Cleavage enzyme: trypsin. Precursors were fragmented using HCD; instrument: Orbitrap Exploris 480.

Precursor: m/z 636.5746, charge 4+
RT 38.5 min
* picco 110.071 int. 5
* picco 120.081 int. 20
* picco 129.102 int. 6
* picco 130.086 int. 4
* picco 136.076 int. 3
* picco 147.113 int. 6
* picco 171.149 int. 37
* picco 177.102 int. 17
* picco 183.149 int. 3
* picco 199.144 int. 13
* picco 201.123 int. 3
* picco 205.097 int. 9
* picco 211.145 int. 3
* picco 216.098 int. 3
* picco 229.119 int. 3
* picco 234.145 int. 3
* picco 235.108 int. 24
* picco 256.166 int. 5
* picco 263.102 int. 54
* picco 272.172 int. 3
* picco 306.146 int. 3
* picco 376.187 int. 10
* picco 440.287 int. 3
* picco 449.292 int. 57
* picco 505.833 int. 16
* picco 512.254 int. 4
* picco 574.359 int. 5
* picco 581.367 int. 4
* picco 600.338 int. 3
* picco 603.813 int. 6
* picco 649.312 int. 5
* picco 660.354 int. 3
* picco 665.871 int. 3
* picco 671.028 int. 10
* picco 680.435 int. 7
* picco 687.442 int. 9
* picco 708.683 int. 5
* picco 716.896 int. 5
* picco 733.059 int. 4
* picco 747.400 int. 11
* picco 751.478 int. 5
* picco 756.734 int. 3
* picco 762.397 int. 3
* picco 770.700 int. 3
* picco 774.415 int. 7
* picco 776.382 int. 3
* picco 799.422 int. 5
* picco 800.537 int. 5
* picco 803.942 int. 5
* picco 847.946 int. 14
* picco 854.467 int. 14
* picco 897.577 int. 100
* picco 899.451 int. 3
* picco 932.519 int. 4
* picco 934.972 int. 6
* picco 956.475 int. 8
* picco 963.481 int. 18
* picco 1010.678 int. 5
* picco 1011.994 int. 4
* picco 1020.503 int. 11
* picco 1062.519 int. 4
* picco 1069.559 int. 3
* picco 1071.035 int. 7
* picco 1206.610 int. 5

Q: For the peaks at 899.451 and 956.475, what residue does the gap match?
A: That is a gap of 57.024, so it matches glycine (G) (residue mass 57.021).

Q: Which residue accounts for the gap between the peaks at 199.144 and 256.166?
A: They sit 57.022 apart, and that matches glycine (G) (residue mass 57.021).

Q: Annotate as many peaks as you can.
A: 147.11 (y1) | 512.25 (y4) | 649.31 (y5) | 762.40 (y6) | 899.45 (y7) | 956.48 (y8) | 1069.56 (y9) | 1206.61 (y10) | 603.81 (y10++) | 660.35 (y11++) | 716.90 (y12++) | 774.42 (y13++) | 847.95 (y14++) | 934.97 (y15++) | 963.48 (y16++) | 1020.50 (y17++) | 199.14 (b2) | 256.17 (b3) | 129.10 (y1-H2O) | 130.09 (y1-NH3) | 1011.99 (y17-NH3++) | 1062.52 (y18-NH3++) | 171.15 (a2) | 306.15 (int. GFT) | 376.19 (int. FDL) | 110.07 (Imm-H) | 120.08 (Imm-F)

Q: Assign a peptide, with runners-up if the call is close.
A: VVGFTNGC[+71.0371]FDLLHLGHLHSFMK (fairly high)

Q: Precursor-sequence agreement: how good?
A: The calculated m/z comes out at 636.5726, for an error of +3.1 ppm.

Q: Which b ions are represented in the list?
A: b2 and b3.

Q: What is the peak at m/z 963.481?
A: What appears at m/z 963.481 is y16++, namely the last 16 residues (GCFDLLHLGHLHSFMK), charge 2+.

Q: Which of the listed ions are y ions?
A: y1, y4, y5, y6, y7, y8, y9, y10, y11, y12, y13, y14, y15, y16 and y17.